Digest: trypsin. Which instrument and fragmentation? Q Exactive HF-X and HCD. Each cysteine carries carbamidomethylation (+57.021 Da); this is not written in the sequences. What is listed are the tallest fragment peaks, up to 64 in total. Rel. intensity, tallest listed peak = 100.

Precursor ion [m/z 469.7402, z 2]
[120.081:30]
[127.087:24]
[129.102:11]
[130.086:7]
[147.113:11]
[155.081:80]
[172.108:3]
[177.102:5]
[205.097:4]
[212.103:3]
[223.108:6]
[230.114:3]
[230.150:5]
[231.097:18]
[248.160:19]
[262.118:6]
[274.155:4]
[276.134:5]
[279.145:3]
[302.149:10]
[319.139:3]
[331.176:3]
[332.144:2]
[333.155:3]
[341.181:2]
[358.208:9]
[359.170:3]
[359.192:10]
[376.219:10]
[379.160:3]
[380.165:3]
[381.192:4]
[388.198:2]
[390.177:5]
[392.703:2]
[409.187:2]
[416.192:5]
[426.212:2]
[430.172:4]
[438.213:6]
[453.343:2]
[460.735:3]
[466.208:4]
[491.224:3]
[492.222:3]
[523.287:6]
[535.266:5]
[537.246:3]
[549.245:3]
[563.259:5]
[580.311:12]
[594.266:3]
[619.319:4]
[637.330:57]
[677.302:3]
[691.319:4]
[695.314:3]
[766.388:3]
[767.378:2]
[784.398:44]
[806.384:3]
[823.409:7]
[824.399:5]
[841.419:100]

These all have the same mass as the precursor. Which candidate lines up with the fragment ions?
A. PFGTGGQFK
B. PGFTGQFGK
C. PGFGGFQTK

(C)
Count the b and y ions that match: 4 for A, 7 for B and 15 for C.

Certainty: almost certain
Peak identities: 120.081: immonium F; 127.087: a2; 129.102: y1-H2O; 130.086: y1-NH3; 147.113: y1; 155.081: b2; 177.102: int(GF-CO); 205.097: int(GF); 212.103: int(QT-H2O); 230.114: int(QT); 230.150: y2-H2O; 248.160: y2; 262.118: int(GFG); 274.155: a3; 276.134: int(FQ); 302.149: b3; 319.139: int(GFGG); 331.176: a4; 333.155: int(GFQ); 358.208: y3-H2O; 359.170: b4; 359.192: y3-NH3; 376.219: y3; 388.198: a5; 390.177: int(GGFQ); 392.703: y7(2+); 409.187: int(FGGF); 416.192: b5; 460.735: prec-H2O(2+); 523.287: y4; 535.266: a6; 563.259: b6; 580.311: y5; 619.319: y6-H2O; 637.330: y6; 691.319: b7; 766.388: y7-H2O; 767.378: y7-NH3; 784.398: y7; 823.409: y8-H2O; 824.399: y8-NH3; 841.419: y8